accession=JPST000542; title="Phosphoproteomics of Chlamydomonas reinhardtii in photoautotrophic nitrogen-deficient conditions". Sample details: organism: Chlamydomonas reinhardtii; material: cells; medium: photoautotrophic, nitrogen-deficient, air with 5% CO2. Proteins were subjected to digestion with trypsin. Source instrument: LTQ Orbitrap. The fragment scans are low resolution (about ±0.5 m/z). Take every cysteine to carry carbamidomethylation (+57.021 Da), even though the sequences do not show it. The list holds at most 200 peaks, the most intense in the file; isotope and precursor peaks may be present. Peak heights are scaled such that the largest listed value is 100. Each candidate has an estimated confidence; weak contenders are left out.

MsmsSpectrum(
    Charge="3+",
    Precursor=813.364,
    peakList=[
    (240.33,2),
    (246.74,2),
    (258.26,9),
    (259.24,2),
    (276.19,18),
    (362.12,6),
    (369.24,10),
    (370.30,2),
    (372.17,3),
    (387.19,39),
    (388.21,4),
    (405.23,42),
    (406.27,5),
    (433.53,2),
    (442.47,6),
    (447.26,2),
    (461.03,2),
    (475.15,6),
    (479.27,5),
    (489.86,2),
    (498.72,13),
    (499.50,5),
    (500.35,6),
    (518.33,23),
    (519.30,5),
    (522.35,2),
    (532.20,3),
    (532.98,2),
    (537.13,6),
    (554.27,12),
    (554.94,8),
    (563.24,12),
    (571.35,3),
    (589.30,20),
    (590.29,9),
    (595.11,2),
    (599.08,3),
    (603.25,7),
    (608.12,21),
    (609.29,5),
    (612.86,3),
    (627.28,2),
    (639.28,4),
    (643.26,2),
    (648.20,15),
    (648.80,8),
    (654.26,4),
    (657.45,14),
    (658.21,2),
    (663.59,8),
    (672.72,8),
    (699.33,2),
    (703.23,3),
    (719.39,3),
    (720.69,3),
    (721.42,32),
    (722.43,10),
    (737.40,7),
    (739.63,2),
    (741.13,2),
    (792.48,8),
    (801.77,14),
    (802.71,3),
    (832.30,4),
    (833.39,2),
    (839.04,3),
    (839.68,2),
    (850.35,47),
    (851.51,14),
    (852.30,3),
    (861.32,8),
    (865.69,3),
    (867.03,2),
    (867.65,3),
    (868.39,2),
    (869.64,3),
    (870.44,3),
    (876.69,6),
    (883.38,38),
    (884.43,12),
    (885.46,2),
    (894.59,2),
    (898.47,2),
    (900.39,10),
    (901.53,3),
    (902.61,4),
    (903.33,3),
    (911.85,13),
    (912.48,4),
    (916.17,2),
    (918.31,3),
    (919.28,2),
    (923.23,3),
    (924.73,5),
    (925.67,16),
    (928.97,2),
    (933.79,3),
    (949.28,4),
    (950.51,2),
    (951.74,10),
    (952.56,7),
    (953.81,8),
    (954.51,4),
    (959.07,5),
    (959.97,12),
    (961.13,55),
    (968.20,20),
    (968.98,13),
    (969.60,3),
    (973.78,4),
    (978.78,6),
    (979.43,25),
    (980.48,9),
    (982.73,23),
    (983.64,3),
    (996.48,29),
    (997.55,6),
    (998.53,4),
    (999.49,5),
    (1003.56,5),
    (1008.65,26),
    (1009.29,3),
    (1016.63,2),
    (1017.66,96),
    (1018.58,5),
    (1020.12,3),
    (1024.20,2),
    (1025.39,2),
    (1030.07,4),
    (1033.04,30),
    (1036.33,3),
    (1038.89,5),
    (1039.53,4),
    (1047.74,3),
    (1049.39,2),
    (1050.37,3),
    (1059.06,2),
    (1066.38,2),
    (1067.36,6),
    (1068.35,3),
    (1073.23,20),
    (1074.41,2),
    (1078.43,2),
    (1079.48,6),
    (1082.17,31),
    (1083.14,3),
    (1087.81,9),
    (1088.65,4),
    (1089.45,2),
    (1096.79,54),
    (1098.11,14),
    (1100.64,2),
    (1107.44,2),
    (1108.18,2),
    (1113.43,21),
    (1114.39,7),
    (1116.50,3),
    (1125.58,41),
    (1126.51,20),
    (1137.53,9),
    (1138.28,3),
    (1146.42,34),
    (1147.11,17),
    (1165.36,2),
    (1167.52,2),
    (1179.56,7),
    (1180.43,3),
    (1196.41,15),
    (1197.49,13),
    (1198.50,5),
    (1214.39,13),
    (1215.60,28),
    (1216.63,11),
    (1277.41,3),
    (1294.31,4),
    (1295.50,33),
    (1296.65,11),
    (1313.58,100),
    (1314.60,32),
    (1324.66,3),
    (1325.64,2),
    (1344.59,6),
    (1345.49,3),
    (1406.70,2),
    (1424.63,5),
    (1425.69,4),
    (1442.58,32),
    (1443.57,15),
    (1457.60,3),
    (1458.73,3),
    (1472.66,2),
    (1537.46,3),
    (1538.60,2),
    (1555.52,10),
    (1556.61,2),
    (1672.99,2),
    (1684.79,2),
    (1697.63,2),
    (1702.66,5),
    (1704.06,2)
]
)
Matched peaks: y2 at 276.19 | b3 at 362.12 | y3-H2O at 387.19 | y3 at 405.23 | y3 isotope at 406.27 | y8++ at 498.72 | y4 at 518.33 | y4 isotope at 519.30 | b5 at 532.20 | y9++ at 563.24 | y5-H2O at 571.35 | y5 at 589.30 | y5 isotope at 590.29 | b6 at 603.25 | b11++ or b12-H3PO4++ at 608.12 | y10++ at 612.86 | b12++ at 657.45 | y11++ at 663.59 | y14++ at 861.32 | y7 at 883.38 | y7 isotope at 884.43 | b9-H3PO4 at 900.39 | b9-H3PO4 isotope at 901.53 | b17-H3PO4++ at 911.85 | b16++ at 925.67 | y16++ at 953.81 | b17++ at 961.13 | y8-NH3 at 979.43 | y8-NH3 isotope at 980.48 | y17++ at 982.73 | y8 at 996.48 | y8 isotope at 997.55 | b18-H2O++ at 1008.65 | b18++ at 1017.66 | b19-H3PO4++ at 1033.04 | b19++ at 1082.17 | y19++ at 1096.79 | b10 at 1113.43 | b10 isotope at 1114.39 | b11-H3PO4 at 1116.50 | y9 at 1125.58 | y9 isotope at 1126.51 | b20++ or y20++ at 1146.42 | b11 at 1214.39 | b12-H3PO4 at 1215.60 | b12-H3PO4 isotope at 1216.63 | b12 at 1313.58 | b12 isotope at 1314.60 | y11 at 1325.64 | b13-H3PO4 at 1344.59 | b13-H3PO4 isotope at 1345.49 | b13-H2O at 1424.63 | b13-H2O isotope at 1425.69 | b13 at 1442.58 | b13 isotope at 1443.57
Candidate: FVDLGADS[Phospho]LDTVEIM[Oxidation]M[Oxidation]ALEEK
Match confidence: high
Mods: phosphorylation on S8, oxidation on M15 and oxidation on M16 | Theoretical neutral mass: 2437.0682 Da | Bonds covered: 15 of 20 | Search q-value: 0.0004 | Neutral mass: 2437.070 Da | Residues whose order the peaks leave open: F1-V2, S8-D10, E20-K21